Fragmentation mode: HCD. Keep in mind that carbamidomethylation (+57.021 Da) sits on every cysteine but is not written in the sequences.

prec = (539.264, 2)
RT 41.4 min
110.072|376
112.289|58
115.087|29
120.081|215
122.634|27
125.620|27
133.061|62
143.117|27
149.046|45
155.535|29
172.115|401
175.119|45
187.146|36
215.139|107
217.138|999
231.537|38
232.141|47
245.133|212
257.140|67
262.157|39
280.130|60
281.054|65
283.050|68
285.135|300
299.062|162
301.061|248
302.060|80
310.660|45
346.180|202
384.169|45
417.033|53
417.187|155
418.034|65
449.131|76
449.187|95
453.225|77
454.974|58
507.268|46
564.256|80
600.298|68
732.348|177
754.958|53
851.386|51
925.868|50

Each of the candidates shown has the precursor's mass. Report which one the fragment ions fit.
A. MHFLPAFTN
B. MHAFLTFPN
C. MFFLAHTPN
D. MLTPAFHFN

D (MLTPAFHFN). How many b and y ions does each candidate match? 1 for A, 2 for B, 1 for C and 7 for D.

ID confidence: 0.99
Fragment assignments: immonium H = 110.07; immonium F = 120.08; y1 = 133.06; LT-CO internal = 187.15; LT internal = 215.14; a2 = 217.14; b2 = 245.13; FH-CO internal = 257.14; y2 = 280.13; FH internal = 285.14; b3 = 346.18; y3 = 417.19; PAFH internal = 453.23; y4 = 564.26; PAFHF internal = 600.30; y6 = 732.35